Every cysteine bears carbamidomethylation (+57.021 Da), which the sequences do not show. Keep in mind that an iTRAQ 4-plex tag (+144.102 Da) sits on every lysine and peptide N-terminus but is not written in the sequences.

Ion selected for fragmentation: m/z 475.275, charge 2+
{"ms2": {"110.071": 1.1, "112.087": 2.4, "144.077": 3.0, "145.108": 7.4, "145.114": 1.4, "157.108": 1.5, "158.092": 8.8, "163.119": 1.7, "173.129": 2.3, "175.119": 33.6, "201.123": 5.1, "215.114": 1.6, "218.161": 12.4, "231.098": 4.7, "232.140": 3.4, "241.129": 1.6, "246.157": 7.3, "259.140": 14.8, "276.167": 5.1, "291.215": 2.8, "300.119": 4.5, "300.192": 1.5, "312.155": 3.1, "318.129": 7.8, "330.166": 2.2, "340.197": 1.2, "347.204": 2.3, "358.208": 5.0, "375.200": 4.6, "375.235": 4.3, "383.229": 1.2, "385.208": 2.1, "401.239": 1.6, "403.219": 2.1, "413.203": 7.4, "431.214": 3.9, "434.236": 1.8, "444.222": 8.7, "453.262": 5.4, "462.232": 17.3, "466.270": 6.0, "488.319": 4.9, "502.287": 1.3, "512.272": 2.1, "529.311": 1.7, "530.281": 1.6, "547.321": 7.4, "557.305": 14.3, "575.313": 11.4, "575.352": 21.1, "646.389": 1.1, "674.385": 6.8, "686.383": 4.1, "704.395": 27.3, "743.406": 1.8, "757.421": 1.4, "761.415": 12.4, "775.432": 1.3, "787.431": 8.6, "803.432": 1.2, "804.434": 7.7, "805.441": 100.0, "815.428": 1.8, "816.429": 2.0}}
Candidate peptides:
1) TESLVTR (confidence 99%)
PTMs: only the fixed ones | Formula: C37[13C]3H72N11[15N]O14 | Calculated mass: 948.5362 Da | Explained intensity: 57% | Bond coverage: 6 of 6 | From protein: Amino acid transporter heavy chain SLC3A2 (Slc3a2, P10852) | Location: 309-315 | Taxon: Mus musculus | Order taken from the database: none
Fragment ions:
- y1, 175.119
- y2, 276.167
- y3, 375.235
- y4, 488.319
- y5, 575.352
- y6, 704.395
- b1, 246.157
- b2, 375.200
- b3, 462.232
- b4, 575.313
- b5, 674.385
- b6, 775.432
- y1-H2O, 157.108
- y1-NH3, 158.092
- y2-NH3, 259.140
- y3-NH3, 358.208
- y6-H2O, 686.383
- b3-H2O, 444.222
- b4-H2O, 557.305
- b6-H2O, 757.421
- a1, 218.161
- a2, 347.204
- a3, 434.236
- a4, 547.321
- a5, 646.389
- precursor-H2O^2+, 466.270
- int. SL-CO, 173.129
- int. SL, 201.123
- int. SLV, 300.192
- int. ESL-H2O, 312.155
- int. ESL, 330.166
- int. SLVT, 401.239
- R-NH3 immonium, 112.087
- whole tag, 145.108

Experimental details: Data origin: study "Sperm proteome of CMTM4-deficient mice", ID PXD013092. The material is from Mus musculus. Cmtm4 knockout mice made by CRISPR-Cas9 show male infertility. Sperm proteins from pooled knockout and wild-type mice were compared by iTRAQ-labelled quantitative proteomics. Recorded for this sample: material: sperm; itraq mix: Cmtm4 knockout and wild type. Digestion was done with trypsin. The data come from Q Exactive.